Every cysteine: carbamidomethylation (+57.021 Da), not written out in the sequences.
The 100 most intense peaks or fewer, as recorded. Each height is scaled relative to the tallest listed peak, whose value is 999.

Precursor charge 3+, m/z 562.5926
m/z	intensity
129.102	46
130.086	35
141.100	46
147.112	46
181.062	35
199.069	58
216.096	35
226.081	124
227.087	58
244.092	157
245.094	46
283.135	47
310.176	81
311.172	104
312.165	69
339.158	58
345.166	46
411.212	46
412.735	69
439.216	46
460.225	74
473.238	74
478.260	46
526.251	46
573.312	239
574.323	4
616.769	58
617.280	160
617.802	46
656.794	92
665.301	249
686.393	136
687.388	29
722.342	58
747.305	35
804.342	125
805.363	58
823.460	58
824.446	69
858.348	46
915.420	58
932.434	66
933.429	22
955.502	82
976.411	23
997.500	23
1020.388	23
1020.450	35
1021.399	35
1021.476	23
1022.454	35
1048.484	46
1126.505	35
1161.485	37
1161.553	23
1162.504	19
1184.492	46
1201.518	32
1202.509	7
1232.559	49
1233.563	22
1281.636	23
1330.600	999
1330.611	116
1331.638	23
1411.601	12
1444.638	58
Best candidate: ENIPANDKTDDYYK
Match probability: 99%
Not ruled out: n/a
Calculated mass: 1684.7580 Da
Explained intensity: 25%
Order not shown by the fragments: E1-N2, A5-D7, T9-D11
Peak labels: 665.301: y11++, 244.092: b2, 804.342: y6, 226.081: b2-H2O, 656.794: y11-NH3++, 310.176: y2, 473.238: y3, 932.434: y7, 616.769: y10++, 129.102: y1-H2O, 147.112: y1, 245.094: b2 M+1, 130.086: y1-NH3, 216.096: a2

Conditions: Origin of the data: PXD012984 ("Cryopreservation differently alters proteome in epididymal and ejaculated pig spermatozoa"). organism=Sus scrofa domesticus. The sample: material: spermatozoa. Digestion of the proteins employed trypsin. Instrument = TripleTOF 5600.